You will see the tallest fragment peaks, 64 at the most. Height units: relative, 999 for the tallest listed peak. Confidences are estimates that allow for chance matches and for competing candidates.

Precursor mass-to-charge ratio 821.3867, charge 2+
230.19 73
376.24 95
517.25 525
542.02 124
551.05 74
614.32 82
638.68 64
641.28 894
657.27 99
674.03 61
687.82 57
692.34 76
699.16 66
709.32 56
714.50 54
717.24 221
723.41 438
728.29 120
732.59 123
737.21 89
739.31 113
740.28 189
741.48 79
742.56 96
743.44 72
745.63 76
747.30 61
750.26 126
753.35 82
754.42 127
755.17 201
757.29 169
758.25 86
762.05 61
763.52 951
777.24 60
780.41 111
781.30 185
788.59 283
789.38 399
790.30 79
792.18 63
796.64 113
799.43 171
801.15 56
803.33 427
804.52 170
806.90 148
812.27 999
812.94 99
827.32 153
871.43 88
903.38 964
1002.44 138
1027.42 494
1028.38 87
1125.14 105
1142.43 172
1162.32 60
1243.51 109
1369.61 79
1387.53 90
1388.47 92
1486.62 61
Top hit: (tmt)-ATDAEADVAS(ph)LNR
Certainty: 0.99
Mods: a TMT 6/10/11-plex tag on the N-terminus and phosphorylation on S10
Chemical formula: C61[13C]4H110N18[15N]O28P
Calculated monoisotopic mass: 1640.7610 Da
Share of listed intensity explained: 43%
Cleavages seen: 4 of 12
Neutral mass: 1640.759 Da
Residues whose order the peaks leave open: A1-D3, A4-E5, A6-D7, A9-R13
Interpreted peaks:
  739.31 y6+
  517.25 b3+
  717.24 b5+
  903.38 b7+
  1002.44 b8+
  551.05 y4-H2O+
  641.28 y6-H3PO4+
  827.32 y8-H3PO4+
  1027.42 y10-H3PO4+
  1243.51 y12-H3PO4+
  699.16 b5-H2O+
  1369.61 b12-H3PO4+
  1142.43 y11-H3PO4+ or b10-H3PO4+
  812.27 prec-H2O++
  1028.38 y10-H3PO4+ iso1

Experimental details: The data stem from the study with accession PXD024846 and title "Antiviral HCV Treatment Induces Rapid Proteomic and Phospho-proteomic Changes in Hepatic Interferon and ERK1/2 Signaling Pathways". Material from Homo sapiens was analysed. Recorded for this sample: material: liver biopsy; clinical group: chronic hepatitis C virus infection; treatment: before and after direct-acting antiviral therapy mixed in TMT plex. Instrument of acquisition: Orbitrap Fusion. Fragment masses are of low resolution, good to about 0.5 m/z.